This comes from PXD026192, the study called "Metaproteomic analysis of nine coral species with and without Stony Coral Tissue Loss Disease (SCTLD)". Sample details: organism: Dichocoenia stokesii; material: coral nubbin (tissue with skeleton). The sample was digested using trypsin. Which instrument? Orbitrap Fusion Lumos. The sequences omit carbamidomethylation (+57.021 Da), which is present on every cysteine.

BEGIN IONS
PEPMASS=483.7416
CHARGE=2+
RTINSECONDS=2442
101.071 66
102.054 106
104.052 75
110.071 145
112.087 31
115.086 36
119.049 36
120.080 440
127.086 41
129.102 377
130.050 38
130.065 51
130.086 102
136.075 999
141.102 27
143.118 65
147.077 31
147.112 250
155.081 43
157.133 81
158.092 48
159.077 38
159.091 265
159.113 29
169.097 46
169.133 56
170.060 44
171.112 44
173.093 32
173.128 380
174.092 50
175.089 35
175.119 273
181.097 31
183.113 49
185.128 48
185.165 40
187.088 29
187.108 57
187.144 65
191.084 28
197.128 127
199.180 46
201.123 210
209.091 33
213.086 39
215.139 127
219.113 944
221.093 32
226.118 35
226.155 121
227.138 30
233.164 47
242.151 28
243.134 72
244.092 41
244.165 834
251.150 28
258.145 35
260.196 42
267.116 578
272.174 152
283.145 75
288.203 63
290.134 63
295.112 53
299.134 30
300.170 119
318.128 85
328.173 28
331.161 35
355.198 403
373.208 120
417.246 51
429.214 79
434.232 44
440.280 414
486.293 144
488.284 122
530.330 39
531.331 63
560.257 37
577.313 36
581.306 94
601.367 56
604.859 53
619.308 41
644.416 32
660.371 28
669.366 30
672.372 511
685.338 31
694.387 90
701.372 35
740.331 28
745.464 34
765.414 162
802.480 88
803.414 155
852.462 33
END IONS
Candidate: YMWIEPK
ID confidence: almost certain
Lower-ranked matches: none close
Chemical formula: C47H67N9O11S
Share of listed intensity explained: 44%
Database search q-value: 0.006
Observed mass: 965.469 Da
Ion assignments: E immonium (102.054), M immonium (104.052), y1-H2O (129.102), y1-NH3 (130.086), Y immonium (136.075), y1 (147.112), W immonium (159.091), y2-H2O (226.155), y2-NH3 (227.138), y2 (244.165), a2 (267.116), b2 (295.112), y5-NH3(2+) (328.173), y3-H2O (355.198), y3 (373.208), internal-WIE (429.214), y4 (486.293), internal-MWIE (560.257), y5 (672.372), y6 (803.414)